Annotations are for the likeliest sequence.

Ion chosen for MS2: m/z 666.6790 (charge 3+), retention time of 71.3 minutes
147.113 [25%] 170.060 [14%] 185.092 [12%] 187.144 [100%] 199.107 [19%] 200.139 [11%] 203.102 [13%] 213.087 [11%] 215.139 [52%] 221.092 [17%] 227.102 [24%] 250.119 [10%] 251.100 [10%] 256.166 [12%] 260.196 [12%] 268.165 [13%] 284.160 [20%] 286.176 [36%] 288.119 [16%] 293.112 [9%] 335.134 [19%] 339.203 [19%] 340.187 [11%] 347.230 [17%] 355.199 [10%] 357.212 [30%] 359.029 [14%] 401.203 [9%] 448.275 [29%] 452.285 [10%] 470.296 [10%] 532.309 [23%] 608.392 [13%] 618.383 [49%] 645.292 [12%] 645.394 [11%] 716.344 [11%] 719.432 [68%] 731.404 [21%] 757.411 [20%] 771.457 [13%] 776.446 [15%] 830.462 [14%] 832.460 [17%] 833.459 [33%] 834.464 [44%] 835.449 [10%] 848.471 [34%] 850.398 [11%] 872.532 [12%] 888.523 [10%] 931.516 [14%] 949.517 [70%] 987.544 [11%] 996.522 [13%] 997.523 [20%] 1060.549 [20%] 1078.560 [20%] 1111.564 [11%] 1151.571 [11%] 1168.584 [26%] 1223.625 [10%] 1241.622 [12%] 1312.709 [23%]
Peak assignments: y(1) = 147.113, y(3) = 347.230, y(4) = 448.275, y(6) = 618.383, y(7) = 719.432, y(8) = 848.471, y(9) = 949.517, y(10) = 1078.560, y(11) = 1241.622, b(2) = 215.139, b(3) = 286.176, b(4) = 357.212, b(5) = 470.296, b(8) = 757.411, y(8)-H2O = 830.462, y(9)-H2O = 931.516, y(10)-H2O = 1060.549, y(11)-H2O = 1223.625, b(3)-H2O = 268.165, b(4)-H2O = 339.203, b(5)-H2O = 452.285, a(2) = 187.144, int(TT-H2O) = 185.092, int(TT) = 203.102, int(LAA) = 256.166, int(TAD) = 288.119, int(YE) = 293.112, int(LTAD) = 401.203
Proposed sequence: TLAALTADYETETGLTTVK
Probability: 99%
PTMs: none; Formula: C87H144N20O33; Error: -2.6 ppm; Share of listed intensity explained: 56%; Cleavages seen: 13 of 18; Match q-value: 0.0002; From protein: Putative lipoprotein (PBR_0668, D8DZR1); Residues: 183-201; Observed mass: 1997.015 Da; Order not shown by the fragments: T1-L2, T6-D8, G14-L15, T17-V18

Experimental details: Species sampled: Segatella baroniae B14. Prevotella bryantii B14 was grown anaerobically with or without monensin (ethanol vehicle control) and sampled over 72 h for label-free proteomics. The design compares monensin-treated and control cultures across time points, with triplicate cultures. Sample details: strain: B14; material: cells; medium: M2-B. Protease: trypsin. Instrument: Q Exactive HF, HCD.